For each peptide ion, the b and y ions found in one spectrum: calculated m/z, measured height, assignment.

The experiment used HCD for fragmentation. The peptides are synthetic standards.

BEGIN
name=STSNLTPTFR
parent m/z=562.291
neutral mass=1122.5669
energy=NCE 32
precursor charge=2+
175.119[14%][y1] 189.087[17%][b2] 322.187[3%][y2] 390.162[5%][b4] 423.235[2%][y3]
503.246[13%][b5] 520.288[100%][y4] 621.336[79%][y5] 734.420[33%][y6] 848.462[26%][y7]
935.495[43%][y8]
END

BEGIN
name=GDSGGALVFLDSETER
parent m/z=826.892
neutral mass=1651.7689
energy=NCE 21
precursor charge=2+
175.119[2%][y1] 304.162[2%][y2] 374.131[3%][b5] 405.209[4%][y3] 445.168[15%][b6]
534.252[3%][y4] 558.252[33%][b7] 621.284[11%][y5] 657.320[50%][b8] 697.352[2%][y13 2+]
736.311[27%][y6] 740.868[5%][y14 2+] 804.389[14%][b9] 849.395[28%][y7] 917.473[11%][b10]
996.463[100%][y8] 1032.500[4%][b11] 1095.532[49%][y9] 1208.616[22%][y10] 1279.653[3%][y11]
1336.674[2%][y12]
END

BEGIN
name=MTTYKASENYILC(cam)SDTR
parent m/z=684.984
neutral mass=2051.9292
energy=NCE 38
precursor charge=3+
175.119[11%][y1] 233.095[9%][b2] 276.167[96%][y2] 319.632[3%][y5 2+] 334.143[3%][b3]
391.194[6%][y3] 478.226[16%][y4] 497.206[3%][b4] 595.263[1%][b10 2+] 625.301[3%][b5]
638.256[56%][y5] 696.339[7%][b6] 751.340[100%][y6] 783.371[3%][b7] 864.424[29%][y7]
912.413[7%][b8] 1026.456[15%][b9] 1027.488[12%][y8] 1141.531[3%][y9] 1189.519[5%][b10]
1357.605[3%][y11] 1428.642[4%][y12]
END

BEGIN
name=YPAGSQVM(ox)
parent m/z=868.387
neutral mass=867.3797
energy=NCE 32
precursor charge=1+
166.053[47%][y1] 261.123[54%][b2] 265.122[73%][y2] 332.160[29%][b3] 389.182[27%][b4]
393.180[15%][y3] 476.214[29%][b5] 480.212[11%][y4] 537.234[10%][y5] 604.273[100%][b6]
608.271[7%][y6] 703.341[67%][b7] 705.324[66%][y7]
END

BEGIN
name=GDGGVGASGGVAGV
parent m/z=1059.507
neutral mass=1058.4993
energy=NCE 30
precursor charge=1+
246.145[61%][y3] 287.099[33%][b4] 386.167[48%][b5] 514.226[61%][b7] 546.288[93%][y7]
601.258[56%][b8] 617.325[37%][y8] 658.279[44%][b9] 674.347[54%][y9] 715.301[81%][b10]
814.369[100%][b11] 885.406[76%][b12]
END

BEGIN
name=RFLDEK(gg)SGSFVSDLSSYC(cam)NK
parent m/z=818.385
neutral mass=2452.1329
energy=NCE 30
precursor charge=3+
147.113[7%][y1] 261.156[26%][y2] 417.261[13%][b3] 421.186[21%][y3] 452.238[3%][b6 2+]
495.754[3%][b7 2+] 532.288[24%][b4] 567.781[7%][b9 2+] 584.250[13%][y4] 641.315[19%][b10 2+]
661.330[22%][b5] 671.282[28%][y5] 690.849[12%][b11 2+] 734.365[5%][b12 2+] 758.314[59%][y6]
791.878[11%][b13 2+] 848.420[4%][b14 2+] 871.398[26%][y7] 903.468[18%][b6] 986.425[28%][y8]
990.500[11%][b7] 1047.522[9%][b8] 1073.457[100%][y9] 1075.489[9%][y18 2+] 1134.554[12%][b9]
1172.525[30%][y10] 1281.622[9%][b10] 1319.594[7%][y11] 1380.691[5%][b11]
END

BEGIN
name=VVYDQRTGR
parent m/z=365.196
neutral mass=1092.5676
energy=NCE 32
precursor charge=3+
175.119[18%][y1] 199.144[5%][b2] 232.140[6%][y2] 309.178[100%][y5 2+] 333.188[9%][y3]
366.691[8%][y6 2+] 448.223[43%][y7 2+] 497.757[28%][y8 2+]
END

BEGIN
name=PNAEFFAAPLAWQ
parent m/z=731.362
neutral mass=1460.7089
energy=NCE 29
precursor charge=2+
147.076[20%][y1] 212.103[11%][b2] 283.140[20%][b3] 333.156[26%][y2] 404.193[3%][y3]
412.183[34%][b4] 559.251[26%][b5] 614.330[52%][y5] 685.367[12%][y6] 706.320[17%][b6]
777.357[35%][b7] 848.394[100%][b8] 945.446[5%][b9] 1058.531[22%][b10] 1129.568[71%][b11]
1315.647[9%][b12]
END

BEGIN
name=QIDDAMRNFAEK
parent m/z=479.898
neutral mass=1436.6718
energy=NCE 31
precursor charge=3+
147.113[31%][y1] 242.150[1%][b2] 276.155[12%][y2] 347.193[8%][y3] 382.706[5%][y6 2+]
448.226[12%][y7 2+] 483.745[44%][y8 2+] 494.261[3%][y4] 541.258[31%][y9 2+] 546.251[1%][b9 2+]
581.769[2%][b10 2+] 598.772[100%][y10 2+] 608.304[3%][y5] 646.290[7%][b11 2+] 655.314[9%][y11 2+]
764.405[2%][y6] 895.445[2%][y7] 966.483[1%][y8]
END

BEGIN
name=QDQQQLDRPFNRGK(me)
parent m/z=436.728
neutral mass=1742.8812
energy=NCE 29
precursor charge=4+
244.093[12%][b2] 335.186[8%][y8 3+] 366.711[6%][y6 2+] 372.151[6%][b3] 372.881[16%][y9 3+]
415.567[5%][y10 3+] 444.762[36%][y7 2+] 488.294[2%][y4] 500.210[3%][b4] 502.275[78%][y8 2+]
558.817[100%][y9 2+] 622.847[41%][y10 2+] 686.876[9%][y11 2+] 732.415[8%][y6]
END

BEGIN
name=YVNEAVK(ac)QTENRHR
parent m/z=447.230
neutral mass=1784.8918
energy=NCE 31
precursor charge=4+
175.119[16%][y1] 263.139[7%][b2] 291.665[10%][y4 2+] 312.178[5%][y2] 356.186[3%][y5 2+]
370.864[7%][y8 3+] 377.182[8%][b3] 403.886[3%][y9 3+] 406.710[22%][y6 2+] 470.739[59%][y7 2+]
506.225[11%][b4] 538.275[7%][b9 2+] 555.792[100%][y8 2+] 577.262[12%][b5] 582.322[2%][y4]
605.326[30%][y9 2+] 640.845[15%][y10 2+] 676.330[5%][b6] 705.366[5%][y11 2+] 711.365[2%][y5]
762.387[5%][y12 2+]
END